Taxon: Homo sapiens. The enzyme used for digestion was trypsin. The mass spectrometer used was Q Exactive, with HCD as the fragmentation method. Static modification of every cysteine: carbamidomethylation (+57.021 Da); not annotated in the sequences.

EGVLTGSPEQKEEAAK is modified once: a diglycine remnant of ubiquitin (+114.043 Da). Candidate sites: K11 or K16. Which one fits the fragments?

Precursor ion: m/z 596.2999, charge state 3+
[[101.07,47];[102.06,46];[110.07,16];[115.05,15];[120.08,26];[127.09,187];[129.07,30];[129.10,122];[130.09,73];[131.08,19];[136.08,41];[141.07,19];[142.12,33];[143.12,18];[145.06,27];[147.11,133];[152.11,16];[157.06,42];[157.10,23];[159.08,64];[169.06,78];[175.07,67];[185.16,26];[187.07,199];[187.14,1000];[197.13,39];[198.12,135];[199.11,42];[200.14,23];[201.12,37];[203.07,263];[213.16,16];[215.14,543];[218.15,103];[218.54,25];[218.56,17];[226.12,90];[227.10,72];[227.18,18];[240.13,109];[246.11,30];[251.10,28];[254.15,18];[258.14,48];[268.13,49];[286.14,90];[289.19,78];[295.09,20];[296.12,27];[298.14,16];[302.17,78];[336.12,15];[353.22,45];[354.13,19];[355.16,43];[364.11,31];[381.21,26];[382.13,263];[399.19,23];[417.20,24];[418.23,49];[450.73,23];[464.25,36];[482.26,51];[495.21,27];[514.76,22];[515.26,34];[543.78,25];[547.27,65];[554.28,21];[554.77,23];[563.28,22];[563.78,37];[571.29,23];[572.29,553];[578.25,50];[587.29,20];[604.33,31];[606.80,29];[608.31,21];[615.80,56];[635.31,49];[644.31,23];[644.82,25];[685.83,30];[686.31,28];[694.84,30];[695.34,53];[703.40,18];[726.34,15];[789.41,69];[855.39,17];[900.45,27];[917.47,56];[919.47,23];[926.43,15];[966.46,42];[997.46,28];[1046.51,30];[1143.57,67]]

The ions y1 at 147.11, y2 at 218.15 and y3 at 289.19 fit K11 and not K16. K11 is the modified position, so the peptide reads EGVLTGSPEQK(gg)EEAAK.

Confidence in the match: high, 99%
Marked peaks: 147.11 = y1, 218.15 = y2, 289.19 = y3, 418.23 = y4, 547.27 = y5, 789.41 = y6, 917.47 = y7, 1046.51 = y8, 1143.57 = y9, 572.29 = y9(2+), 615.80 = y10(2+), 644.31 = y11(2+), 694.84 = y12(2+), 187.07 = b2, 286.14 = b3, 129.10 = y1-H2O, 130.09 = y1-NH3, 200.14 = y2-H2O, 201.12 = y2-NH3, 900.45 = y7-NH3, 450.73 = y7-NH3(2+), 514.76 = y8-H2O(2+), 563.28 = y9-H2O(2+), 563.78 = y9-NH3(2+), 606.80 = y10-H2O(2+), 635.31 = y11-H2O(2+), 685.83 = y12-H2O(2+), 169.06 = b2-H2O, 268.13 = b3-H2O, 381.21 = b4-H2O, 482.26 = b5-H2O, 102.06 = a1, 159.08 = a2, 258.14 = a3, 246.11 = TGS internal, 355.16 = PEQ internal, 726.34 = PEQK(gg)E internal, 855.39 = PEQK(gg)EE internal, 101.07 = imm Q, 644.82 = y11(2+) 13C